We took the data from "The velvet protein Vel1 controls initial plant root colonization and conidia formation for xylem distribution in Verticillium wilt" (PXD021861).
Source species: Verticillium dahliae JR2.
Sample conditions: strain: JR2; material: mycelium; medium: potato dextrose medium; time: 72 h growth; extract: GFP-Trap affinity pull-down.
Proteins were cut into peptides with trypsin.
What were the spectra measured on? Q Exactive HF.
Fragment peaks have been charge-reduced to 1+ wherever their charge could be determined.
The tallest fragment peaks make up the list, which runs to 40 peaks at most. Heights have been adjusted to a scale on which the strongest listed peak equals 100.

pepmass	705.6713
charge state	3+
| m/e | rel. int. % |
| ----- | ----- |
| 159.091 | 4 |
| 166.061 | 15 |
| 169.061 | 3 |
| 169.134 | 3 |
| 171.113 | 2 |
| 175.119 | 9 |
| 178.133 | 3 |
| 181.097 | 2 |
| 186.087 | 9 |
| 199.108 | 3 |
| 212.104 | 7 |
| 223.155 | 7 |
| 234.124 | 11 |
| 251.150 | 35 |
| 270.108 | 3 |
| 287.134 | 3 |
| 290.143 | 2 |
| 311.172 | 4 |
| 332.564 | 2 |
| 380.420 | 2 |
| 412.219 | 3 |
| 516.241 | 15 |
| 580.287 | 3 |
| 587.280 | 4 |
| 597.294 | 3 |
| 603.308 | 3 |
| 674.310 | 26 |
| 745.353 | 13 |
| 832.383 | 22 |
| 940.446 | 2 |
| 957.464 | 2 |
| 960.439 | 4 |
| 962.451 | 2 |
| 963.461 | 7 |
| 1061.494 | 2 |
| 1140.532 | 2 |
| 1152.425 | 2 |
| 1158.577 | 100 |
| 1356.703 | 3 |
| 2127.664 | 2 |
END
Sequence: GQTPNVTSATPTQSASAPEDR, probability 99%
Chemical formula: C85H139N27O36 | Theoretical neutral mass: 2113.9876 Da | Intensity explained: 38% | Bond coverage: 13 of 20 | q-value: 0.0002 | Order taken from the database: G1-Q2, P4-V6, T7-T10, P18-E19
Labelled peaks:
b2-NH3: 169.061
y1: 175.119
b2: 186.087
b3-NH3: 270.108
b3: 287.134
y2: 290.143
internal-PNV: 311.172
internal-TPNV: 412.219
y4: 516.241
y5: 587.280
b6: 597.294
y6: 674.310
y7: 745.353
y8: 832.383
b10-NH3: 940.446
b10: 957.464
y9: 960.439
y10: 1061.494
y11-H2O: 1140.532